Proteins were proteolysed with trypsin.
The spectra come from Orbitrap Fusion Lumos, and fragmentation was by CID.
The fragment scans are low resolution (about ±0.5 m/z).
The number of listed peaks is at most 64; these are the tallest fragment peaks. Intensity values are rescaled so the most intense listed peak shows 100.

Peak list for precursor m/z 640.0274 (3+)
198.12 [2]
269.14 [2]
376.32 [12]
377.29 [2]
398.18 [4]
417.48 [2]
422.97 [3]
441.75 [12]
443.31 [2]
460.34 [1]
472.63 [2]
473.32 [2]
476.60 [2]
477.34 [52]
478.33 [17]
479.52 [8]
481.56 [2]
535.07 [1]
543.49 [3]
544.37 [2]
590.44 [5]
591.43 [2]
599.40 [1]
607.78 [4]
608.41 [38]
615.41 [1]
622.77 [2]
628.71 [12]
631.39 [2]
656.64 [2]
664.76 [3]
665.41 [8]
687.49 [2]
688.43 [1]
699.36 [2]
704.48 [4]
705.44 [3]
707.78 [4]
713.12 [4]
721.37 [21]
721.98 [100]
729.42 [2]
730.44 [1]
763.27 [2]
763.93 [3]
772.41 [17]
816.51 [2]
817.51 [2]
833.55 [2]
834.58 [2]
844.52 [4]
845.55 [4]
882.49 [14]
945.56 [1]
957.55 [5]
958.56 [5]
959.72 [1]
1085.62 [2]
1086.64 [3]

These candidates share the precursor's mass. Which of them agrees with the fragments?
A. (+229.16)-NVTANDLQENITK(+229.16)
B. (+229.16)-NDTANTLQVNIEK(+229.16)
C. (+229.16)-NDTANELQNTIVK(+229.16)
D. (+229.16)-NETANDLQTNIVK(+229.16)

Option A.

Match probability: 0.99
Peak annotations:
* 376.32 = y1
* 377.29 = y1 iso1
* 422.97 = b6++
* 477.34 = y2
* 478.33 = y2 iso1
* 481.56 = y6++
* 543.49 = b8++
* 544.37 = b3
* 590.44 = y3
* 591.43 = y3 iso1
* 607.78 = b9++
* 704.48 = y4
* 721.37 = b11++
* 833.55 = y5
* 834.58 = y5 iso1
* 844.52 = b6
* 957.55 = b7
* 1085.62 = b8